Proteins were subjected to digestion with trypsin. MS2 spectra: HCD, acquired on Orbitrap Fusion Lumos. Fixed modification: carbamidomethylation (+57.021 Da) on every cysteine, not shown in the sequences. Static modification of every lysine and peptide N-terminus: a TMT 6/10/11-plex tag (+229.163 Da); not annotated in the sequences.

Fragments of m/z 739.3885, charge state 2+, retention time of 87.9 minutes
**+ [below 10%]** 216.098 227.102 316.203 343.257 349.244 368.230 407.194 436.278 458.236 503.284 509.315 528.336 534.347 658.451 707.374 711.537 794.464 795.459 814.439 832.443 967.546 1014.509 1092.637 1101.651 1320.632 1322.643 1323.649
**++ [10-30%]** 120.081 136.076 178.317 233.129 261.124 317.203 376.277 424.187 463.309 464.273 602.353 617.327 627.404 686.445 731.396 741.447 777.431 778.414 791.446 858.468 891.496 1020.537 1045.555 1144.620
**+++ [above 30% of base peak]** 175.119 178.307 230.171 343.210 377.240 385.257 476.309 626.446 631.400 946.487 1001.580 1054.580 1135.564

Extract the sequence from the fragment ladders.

Precursor (2+) at m/z 739.3885: neutral mass 1476.762 Da.

For the y series, read from the C-terminus and start from water plus a proton (19.018):
y1 175.119: +156.101 = R
y3 343.210: +168.091 = a gap that could be A + P
y4 458.236: +115.026 = D
y 1014.509: +556.273 = a gap that this step does not resolve
Last y ion to MH+: 463.26 = a gap that could be A + Y, or F + S, or H + P, after taking off the terminal +229.16

b series, reading in from the N-terminus, initial value a proton (1.007):
b1 317.203: +316.196 = S with the terminal +229.16
b2 464.273: +147.070 = F
b4 707.374: +243.101 = a gap that could be D + Q, or E + N, or G + W
b5 778.414: +71.040 = A
b6 891.496: +113.082 = L/I
b7 1020.537: +129.041 = E
b8 1135.564: +115.027 = D
Spacing between the final b ion and MH+ minus water: 324.20 = a gap that this step does not resolve

These steps get as far as SF[243.101 Da]ALED[168.091 Da]R, leaving the gaps open. Mass does not tell L from I, so L stands for either.

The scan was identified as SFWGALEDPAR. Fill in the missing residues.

The gap of 243.101 is WG, calculated 243.101.
The gap of 168.091 is PA, calculated 168.090.
The whole peptide comes to 1476.756 Da, against 1476.762 measured.

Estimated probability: 0.99
Labelled peaks: 175.119 = y_1+; 343.210 = y_3+; 458.236 = y_4+; 1014.509 = y_9+; 317.203 = b_1+; 464.273 = b_2+; 707.374 = b_4+; 778.414 = b_5+; 891.496 = b_6+; 1020.537 = b_7+; 1135.564 = b_8+; 436.278 = a_2+; 120.081 = Imm-F; 230.171 = intact tag